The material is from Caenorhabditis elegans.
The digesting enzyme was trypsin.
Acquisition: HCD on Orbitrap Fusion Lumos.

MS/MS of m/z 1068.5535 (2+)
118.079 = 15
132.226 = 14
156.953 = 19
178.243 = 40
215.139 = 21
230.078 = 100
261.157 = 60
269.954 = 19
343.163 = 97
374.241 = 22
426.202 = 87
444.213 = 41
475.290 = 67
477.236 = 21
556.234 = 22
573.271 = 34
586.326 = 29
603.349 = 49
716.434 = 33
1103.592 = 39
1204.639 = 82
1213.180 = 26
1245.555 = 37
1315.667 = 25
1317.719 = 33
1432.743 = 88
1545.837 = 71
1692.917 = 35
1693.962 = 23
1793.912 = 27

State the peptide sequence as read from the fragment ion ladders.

Charge 2+ and m/z 1068.5535 put the neutral mass of the precursor at 2135.092 Da.

The y series is read from the C-terminus and starts from water plus a proton (19.018):
y2 261.157: +242.139 = possibly E + L/I, or K + N (order not shown)
y3 374.241: +113.084 = L/I
y4 475.290: +101.049 = T
y5 603.349: +128.059 = Q
y6 716.434: +113.085 = L/I
y? 1103.592: +387.158 = a gap of unknown composition
y? 1204.639: +101.047 = T
y? 1317.719: +113.080 = L/I
y? 1432.743: +115.024 = D
y? 1545.837: +113.094 = L/I
y? 1692.917: +147.080 = F
Remainder from the last y ion to MH+: 443.18 = a gap of unknown composition

With a proton (1.007) as the starting point, the b ladder from the N-terminus reads:
b2 230.078: +229.071 = possibly D + N (order not shown)
b3 343.163: +113.085 = L/I
b4 444.213: +101.050 = T

So far the sequence reads (229.071 Da)LTFLDLT(387.158 Da)LQTL(242.139 Da), with masses in place of the unread parts. L stands for leucine or isoleucine, which have the same mass.

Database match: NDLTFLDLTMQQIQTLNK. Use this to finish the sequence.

229.071: ND, 229.070 by calculation
387.158: MQQ, 387.158 by calculation
242.139: NK, 242.138 by calculation
The peptide's calculated mass is 2135.093 Da.

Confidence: confident
Assigned peaks:
215.139: internal-LT
230.078: b2
261.157: y2
343.163: b3
374.241: y3
426.202: b4-H2O
444.213: b4
475.290: y4
477.236: internal-DLTF
573.271: b5-H2O
586.326: y5-NH3
603.349: y5
716.434: y6
1103.592: y9
1204.639: y10
1317.719: y11
1432.743: y12
1545.837: y13
1692.917: y14